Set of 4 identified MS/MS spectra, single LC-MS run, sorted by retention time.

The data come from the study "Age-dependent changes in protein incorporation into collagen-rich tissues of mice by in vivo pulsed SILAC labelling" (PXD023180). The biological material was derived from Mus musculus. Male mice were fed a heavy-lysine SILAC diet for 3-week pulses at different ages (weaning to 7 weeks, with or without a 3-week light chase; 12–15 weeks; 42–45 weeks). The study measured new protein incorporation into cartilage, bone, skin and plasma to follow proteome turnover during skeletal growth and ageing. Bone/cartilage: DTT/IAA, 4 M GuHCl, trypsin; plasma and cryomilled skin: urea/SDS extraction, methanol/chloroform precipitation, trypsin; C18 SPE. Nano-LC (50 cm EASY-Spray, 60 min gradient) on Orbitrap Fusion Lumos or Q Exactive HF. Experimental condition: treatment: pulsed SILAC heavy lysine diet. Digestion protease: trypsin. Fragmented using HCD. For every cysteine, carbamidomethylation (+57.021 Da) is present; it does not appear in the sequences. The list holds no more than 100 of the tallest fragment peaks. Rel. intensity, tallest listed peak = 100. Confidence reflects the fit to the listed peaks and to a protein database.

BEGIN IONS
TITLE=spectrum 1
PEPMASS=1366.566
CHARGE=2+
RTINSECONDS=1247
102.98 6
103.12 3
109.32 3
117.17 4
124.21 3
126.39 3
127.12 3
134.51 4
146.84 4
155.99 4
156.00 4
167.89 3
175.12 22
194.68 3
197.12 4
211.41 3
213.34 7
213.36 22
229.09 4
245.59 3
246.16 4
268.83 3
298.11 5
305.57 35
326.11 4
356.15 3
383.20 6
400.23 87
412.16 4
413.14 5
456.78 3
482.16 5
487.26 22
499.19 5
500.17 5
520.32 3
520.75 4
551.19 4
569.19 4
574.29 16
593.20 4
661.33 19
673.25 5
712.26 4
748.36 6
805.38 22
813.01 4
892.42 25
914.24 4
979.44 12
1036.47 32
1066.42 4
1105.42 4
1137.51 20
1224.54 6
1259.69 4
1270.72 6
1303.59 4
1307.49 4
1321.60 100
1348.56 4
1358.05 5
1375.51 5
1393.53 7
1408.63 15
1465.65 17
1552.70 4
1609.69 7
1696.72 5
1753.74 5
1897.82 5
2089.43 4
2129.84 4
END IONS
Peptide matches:
* GGGGNSSSSGSGSGSGSGSPSTGSSGSSSSPGAR - secure
Peaks accounted for:
- 1321.60: y15
- 400.23: y4
- 1036.47: y12
- 892.42: y10
- 175.12: y1
- 805.38: y9
- 487.26: y5
- 1137.51: y13
- 661.33: y7
- 1465.65: y17
- 574.29: y6
- 1408.63: y16
- 979.44: y11
- 1393.53: b19-18
- 1609.69: y19
- 1224.54: y14
- 383.20: y4-17
- 748.36: y8
- 499.19: b7-18
- 1897.82: y23
- 1753.74: y21
- 1358.05: p-17^2+
- 673.25: b9-18
- 500.17: b7-17
- 413.14: b6-17
- 1696.72: y20
- 1303.59: y15-18
- 1105.42: b15-18
- 326.11: b5-17
- 412.16: b6-18
- 1552.70: y18
- 229.09: b4
- 246.16: y2

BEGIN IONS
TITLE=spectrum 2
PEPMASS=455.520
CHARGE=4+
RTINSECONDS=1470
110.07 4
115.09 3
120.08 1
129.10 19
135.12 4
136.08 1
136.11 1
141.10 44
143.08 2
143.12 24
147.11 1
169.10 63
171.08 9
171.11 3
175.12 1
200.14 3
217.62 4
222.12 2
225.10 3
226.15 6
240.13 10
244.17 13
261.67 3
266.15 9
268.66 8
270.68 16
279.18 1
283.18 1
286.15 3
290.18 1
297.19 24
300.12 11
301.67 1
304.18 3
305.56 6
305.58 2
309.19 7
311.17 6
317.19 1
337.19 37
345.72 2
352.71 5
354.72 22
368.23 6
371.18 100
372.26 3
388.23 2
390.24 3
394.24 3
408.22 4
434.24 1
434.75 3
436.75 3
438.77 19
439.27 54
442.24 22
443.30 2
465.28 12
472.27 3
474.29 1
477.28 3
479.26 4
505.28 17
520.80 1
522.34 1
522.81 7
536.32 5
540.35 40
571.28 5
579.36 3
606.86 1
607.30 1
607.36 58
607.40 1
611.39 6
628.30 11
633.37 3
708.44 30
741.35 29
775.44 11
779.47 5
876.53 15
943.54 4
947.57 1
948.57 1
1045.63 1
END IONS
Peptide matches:
* KPAAAPAPAPAPAPAPAKPK - secure
Peaks accounted for:
- 169.10: int(PA)
- 607.36: b7
- 439.27: b5
- 141.10: int(PA-28)
- 540.35: y5
- 337.19: int(APAP)
- 708.44: y7
- 297.19: b3
- 354.72: y7^2+
- 129.10: y1-18
- 438.77: y9^2+
- 505.28: int(PAPAPA)
- 270.68: y5^2+
- 876.53: y9
- 244.17: y2
- 465.28: int(PAPAK)
- 775.44: b9
- 240.13: int(PAA)
- 266.15: int(PAP)
- 268.66: b6^2+
- 522.81: y11^2+
- 311.17: int(PAAA)
- 368.23: b4
- 226.15: b2
- 611.39: y6
- 352.71: b8^2+
- 779.47: y8
- 536.32: b6
- 408.22: int(PAAAP)
- 943.54: b11
- 479.26: int(PAAAPA)
- 372.26: y3
- 579.36: a7
- 304.18: b7^2+
- 436.75: b10^2+
- 394.24: int(PAKP)
- 390.24: y8^2+
- 200.14: int(AK)
- 115.09: int(AA-28)
- 472.27: b11^2+
- 443.30: y4
- 143.08: int(AA)
- 388.23: b9^2+
- 474.29: y10^2+
- 606.86: y13^2+
- 434.24: int(PAPAP)
- 147.11: y1
- 279.18: b3-18
- 520.80: b12^2+
- 948.57: y10 13C
- 947.57: y10

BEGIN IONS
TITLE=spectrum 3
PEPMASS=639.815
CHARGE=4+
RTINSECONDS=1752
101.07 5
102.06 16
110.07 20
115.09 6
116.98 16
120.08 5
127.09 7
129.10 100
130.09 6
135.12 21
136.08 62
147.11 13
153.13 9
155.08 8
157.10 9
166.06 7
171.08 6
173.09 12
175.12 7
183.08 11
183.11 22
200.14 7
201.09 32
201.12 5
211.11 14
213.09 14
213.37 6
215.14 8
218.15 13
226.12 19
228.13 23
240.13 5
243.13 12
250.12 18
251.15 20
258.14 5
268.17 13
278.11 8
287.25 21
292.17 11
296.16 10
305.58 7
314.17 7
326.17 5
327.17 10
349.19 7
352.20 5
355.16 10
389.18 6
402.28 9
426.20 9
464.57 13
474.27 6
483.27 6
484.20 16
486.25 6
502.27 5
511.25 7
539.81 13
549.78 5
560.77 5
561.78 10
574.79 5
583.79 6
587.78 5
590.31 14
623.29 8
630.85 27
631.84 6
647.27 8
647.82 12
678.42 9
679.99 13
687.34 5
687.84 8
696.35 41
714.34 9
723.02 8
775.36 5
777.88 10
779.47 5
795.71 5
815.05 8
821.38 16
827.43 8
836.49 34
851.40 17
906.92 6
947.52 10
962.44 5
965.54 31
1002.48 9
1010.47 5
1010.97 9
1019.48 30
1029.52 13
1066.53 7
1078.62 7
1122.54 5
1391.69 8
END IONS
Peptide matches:
* LNYKPQEEYPDLSKHNNHMAK - secure
Peaks accounted for:
- 129.10: y1-18
- 136.08: Y immonium
- 696.35: y12^2+
- 1019.48: y17^2+
- 228.13: b2
- 110.07: H immonium
- 851.40: y7
- 102.06: E immonium
- 484.20: int(PQEE)
- 211.11: b2-17
- 590.31: y10^2+
- 218.15: y2
- 464.57: y12^3+
- 147.11: y1
- 679.99: y17^3+
- 647.82: y11^2+
- 777.88: y13^2+
- 355.16: int(PQE)
- 327.17: y8^3+
- 714.34: y6
- 426.20: y7^2+
- 1002.48: b8
- 1010.97: y17-17^2+
- 647.27: int(PQEEY)
- 1391.69: y12
- 623.29: b10-17^2+
- 687.84: y12-17^2+
- 815.05: y20^3+
- 349.19: y3
- 200.14: a2
- 1066.53: y9
- 130.09: y1-17
- 486.25: y4
- 906.92: y15^2+
- 201.12: y2-17
- 687.34: y12-18^2+
- 326.17: int(PDL)
- 502.27: b4-17
- 101.07: Q immonium
- 1010.47: y17-18^2+

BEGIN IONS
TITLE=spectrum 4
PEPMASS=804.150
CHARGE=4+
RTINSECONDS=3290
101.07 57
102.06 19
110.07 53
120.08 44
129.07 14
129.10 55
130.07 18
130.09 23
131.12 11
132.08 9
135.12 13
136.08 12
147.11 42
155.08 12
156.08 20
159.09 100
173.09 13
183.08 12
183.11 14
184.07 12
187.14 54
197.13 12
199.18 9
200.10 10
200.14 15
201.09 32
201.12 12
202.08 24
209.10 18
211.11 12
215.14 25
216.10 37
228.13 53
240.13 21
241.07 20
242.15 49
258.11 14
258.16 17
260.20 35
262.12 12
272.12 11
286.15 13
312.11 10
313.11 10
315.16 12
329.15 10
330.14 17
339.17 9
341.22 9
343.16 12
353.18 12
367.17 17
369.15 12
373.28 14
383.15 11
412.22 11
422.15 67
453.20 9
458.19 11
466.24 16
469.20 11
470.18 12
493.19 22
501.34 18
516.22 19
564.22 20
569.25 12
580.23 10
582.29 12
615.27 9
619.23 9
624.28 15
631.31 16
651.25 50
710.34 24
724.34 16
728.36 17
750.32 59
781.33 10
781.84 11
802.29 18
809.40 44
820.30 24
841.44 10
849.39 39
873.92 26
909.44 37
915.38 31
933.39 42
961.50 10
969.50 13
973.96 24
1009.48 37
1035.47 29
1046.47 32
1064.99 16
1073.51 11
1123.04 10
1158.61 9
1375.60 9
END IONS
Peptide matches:
* EKNDLQLQVQAEAEGLADAEERCDQLIK - secure
Peaks accounted for:
- 101.07: Q immonium
- 129.10: y1-18
- 187.14: y3^2+
- 242.15: int(GLA)
- 809.40: y14^2+
- 147.11: y1
- 1009.48: y18^2+
- 909.44: y16^2+
- 260.20: y2
- 873.92: y15^2+
- 973.96: y17^2+
- 710.34: b6-18
- 130.09: y1-17
- 240.13: b2-18
- 102.06: a1
- 501.34: y4
- 728.36: b6
- 1064.99: y19-17^2+
- 631.31: y10^2+
- 724.34: y12^2+
- 258.11: int(AEG)
- 373.28: y3
- 969.50: b8
- 343.16: int(NDL)
- 582.29: b5-18
- 1073.51: y19^2+
- 272.12: int(AEA)
- 469.20: b4-18
- 412.22: b7-18^2+
- 329.15: int(QAE)
- 1123.04: y20^2+
- 841.44: b7
- 341.22: int(LQV)